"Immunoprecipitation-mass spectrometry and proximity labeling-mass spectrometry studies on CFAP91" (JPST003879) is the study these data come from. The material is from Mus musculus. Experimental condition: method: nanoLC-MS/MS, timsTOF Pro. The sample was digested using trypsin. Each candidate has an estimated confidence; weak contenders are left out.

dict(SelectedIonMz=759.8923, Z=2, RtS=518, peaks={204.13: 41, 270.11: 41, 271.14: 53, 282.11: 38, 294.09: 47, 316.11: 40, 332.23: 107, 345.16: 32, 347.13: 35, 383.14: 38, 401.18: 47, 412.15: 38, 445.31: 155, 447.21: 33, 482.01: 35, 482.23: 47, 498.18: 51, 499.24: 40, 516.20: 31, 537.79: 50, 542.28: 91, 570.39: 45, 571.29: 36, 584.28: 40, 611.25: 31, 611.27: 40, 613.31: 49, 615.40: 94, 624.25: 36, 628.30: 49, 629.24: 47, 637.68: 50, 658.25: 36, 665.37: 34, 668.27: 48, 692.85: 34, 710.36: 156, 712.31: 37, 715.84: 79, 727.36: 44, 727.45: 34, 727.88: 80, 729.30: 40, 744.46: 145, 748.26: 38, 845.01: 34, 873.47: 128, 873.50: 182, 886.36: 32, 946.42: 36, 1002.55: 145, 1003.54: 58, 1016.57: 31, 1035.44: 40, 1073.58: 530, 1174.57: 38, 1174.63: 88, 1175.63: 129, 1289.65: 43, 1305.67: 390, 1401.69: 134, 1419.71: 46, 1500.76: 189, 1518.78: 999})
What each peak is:
parent: 1518.78
y9: 1073.58
y11: 1305.67
y7: 873.50
y12(2+): 710.36
y3: 445.31
y6: 744.46
y8: 1002.55
y2: 332.23
y10: 1174.63
y12: 1419.71
b5-H2O: 499.24
b8-H2O: 886.36
b3: 345.16
Proposed peptide: VNMTAEEEGLLK[+57.0215]K
ID confidence: medium
Other candidates: none